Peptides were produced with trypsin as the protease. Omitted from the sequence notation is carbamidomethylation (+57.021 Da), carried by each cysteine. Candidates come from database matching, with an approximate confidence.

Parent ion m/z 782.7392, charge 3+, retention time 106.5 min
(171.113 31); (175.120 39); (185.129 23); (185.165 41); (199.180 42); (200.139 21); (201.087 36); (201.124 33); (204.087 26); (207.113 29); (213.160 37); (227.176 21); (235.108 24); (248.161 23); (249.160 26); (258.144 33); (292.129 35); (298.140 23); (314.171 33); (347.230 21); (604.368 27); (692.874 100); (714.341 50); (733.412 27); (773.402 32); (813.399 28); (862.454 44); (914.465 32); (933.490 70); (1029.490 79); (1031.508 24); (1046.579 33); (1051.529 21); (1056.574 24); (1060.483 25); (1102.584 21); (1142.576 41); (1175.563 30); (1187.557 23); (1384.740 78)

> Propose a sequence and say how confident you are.
LAEDVVDASTGEILAEEGTVVTK
Conf.: 0.99
Other contenders: none

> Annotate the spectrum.
y2 at 248.161 | y3 at 347.230 | y6 at 604.368 | y7 at 733.412 | y8 at 862.454 | y9 at 933.490 | y10 at 1046.579 | b2 at 185.129 | b3 at 314.171 | b8 at 813.399 | b12 at 1187.557 | int(GTV) at 258.144

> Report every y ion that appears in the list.
y2, y3, y6, y7, y8, y9 and y10.

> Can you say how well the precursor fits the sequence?
Compared with the calculated m/z (782.7356), the error amounts to +4.6 ppm.